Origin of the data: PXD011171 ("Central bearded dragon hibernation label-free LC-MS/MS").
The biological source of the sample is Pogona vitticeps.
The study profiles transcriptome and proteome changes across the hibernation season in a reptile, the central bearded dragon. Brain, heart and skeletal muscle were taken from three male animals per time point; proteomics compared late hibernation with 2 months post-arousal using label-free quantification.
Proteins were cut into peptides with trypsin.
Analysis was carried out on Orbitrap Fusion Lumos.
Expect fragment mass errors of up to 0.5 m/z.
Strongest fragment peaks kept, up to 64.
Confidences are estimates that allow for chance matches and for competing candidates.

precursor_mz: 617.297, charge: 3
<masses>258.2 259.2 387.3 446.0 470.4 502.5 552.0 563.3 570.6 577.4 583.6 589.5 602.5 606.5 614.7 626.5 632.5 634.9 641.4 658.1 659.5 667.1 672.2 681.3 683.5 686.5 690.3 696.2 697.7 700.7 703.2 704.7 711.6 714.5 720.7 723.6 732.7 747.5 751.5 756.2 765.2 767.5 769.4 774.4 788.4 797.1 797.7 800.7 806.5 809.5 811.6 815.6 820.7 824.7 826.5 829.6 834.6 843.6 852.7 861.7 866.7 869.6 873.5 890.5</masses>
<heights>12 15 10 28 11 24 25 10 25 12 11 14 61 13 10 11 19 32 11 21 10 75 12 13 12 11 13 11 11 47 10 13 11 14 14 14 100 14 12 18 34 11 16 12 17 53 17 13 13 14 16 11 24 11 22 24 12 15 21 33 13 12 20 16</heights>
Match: GAEEMETVIPTDVM[+15.9949]RR, probability 99%
PTMs: oxidation on M14 | Calculated mass: 1848.8710 Da | Bonds covered: 9 of 15 | Protein: protein deglycase (PARK7, A0A6J0U6X8) | Organism: Pogona vitticeps | Order not shown by the fragments: G1-A2, P10-D12, V13-R16
Peak annotations: 258.2: b3 | 387.3: b4 | 502.5: y8(2+) | 552.0: y9(2+) | 577.4: y4 | 602.5: y10(2+) | 667.1: y11(2+) | 732.7: y12(2+) | 797.1: y13(2+) | 861.7: y14(2+) | 890.5: y7